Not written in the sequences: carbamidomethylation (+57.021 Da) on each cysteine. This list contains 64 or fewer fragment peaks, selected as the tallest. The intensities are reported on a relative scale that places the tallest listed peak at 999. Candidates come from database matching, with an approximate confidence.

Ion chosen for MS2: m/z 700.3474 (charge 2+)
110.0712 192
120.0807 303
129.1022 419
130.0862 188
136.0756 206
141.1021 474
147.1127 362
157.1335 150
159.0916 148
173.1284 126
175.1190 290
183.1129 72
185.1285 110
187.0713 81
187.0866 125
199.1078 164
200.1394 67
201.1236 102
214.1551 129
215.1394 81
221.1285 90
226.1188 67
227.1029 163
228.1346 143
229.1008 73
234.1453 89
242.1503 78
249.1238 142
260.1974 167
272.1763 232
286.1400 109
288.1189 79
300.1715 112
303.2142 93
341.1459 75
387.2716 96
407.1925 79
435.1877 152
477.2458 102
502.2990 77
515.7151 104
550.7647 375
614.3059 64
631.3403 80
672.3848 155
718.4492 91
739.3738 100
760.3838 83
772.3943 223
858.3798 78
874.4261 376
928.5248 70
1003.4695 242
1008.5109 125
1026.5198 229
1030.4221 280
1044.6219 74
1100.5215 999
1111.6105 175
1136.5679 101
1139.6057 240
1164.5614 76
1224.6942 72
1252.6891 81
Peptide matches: {"LWPENEEDVLR": "secure"}
Mods: none
Chemical formula: C62H94N16O21
Monoisotopic mass: 1398.6779 Da
Precursor error: +1.6 ppm
Matched intensity: 30%
Bonds covered: 8 of 10
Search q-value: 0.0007
Measured neutral mass: 1398.680 Da
Residues the ladder does not order: L1-W2, V9-L10
Peak labels:
159.0916	Imm-W
175.1190	y1
272.1763	a2
300.1715	b2
341.1459	internal PEN
387.2716	y3
502.2990	y4
550.7647	y9 2+
631.3403	y5
760.3838	y6
874.4261	y7
1003.4695	y8
1100.5215	y9

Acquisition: Proteins were subjected to digestion with trypsin. The peptide ions were fragmented by HCD; the mass spectrometer was Orbitrap Exploris 480.